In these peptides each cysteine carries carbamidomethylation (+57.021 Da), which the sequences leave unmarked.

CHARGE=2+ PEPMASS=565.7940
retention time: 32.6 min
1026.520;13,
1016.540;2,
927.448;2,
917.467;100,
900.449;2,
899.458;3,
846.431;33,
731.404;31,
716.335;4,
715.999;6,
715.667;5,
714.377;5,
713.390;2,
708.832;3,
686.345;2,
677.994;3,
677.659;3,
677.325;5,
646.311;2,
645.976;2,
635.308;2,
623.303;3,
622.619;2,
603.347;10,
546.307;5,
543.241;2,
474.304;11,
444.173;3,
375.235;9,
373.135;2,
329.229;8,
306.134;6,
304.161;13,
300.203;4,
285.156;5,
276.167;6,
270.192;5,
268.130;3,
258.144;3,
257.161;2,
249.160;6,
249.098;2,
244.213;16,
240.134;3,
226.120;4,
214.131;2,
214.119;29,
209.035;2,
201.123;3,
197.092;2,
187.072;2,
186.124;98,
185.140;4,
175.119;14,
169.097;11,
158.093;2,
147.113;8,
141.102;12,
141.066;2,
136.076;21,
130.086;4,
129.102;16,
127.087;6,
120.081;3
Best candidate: NVADQEVVTR [99%]
Modified residues: none | Bonds covered: 9 of 9 | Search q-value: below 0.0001 | From protein: Myosin heavy chain (EHI_140720, C4M3P4) | Protein's organism: Entamoeba histolytica | Neutral mass: 1129.573 Da
Assigned peaks: 917.467 = y8; 186.124 = a2; 846.431 = y7; 731.404 = y6; 214.119 = b2; 175.119 = y1; 474.304 = y4; 603.347 = y5; 375.235 = y3; 276.167 = y2; 714.377 = y6-NH3; 285.156 = b3; 444.173 = int. ADQE; 201.123 = int. VT; 899.458 = y8-H2O; 268.130 = b3-NH3; 197.092 = b2-NH3; 900.449 = y8-NH3; 187.072 = int. AD; 158.093 = y1-NH3; 257.161 = a3; 1016.540 = y9; 713.390 = y6-H2O; 373.135 = int. DQE

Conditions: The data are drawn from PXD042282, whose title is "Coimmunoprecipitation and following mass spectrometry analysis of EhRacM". organism=Entamoeba histolytica HM-1:IMSS. Conditions of this sample: strain: HM-1:IMSS; material: trophozoites; genotype: empty vector (pEhEx-HA mock); treatment: DSP crosslinking; medium: BIS medium; extract: anti-HA co-immunoprecipitation eluate. Digestion enzyme: trypsin. Data acquired on Orbitrap Fusion Lumos.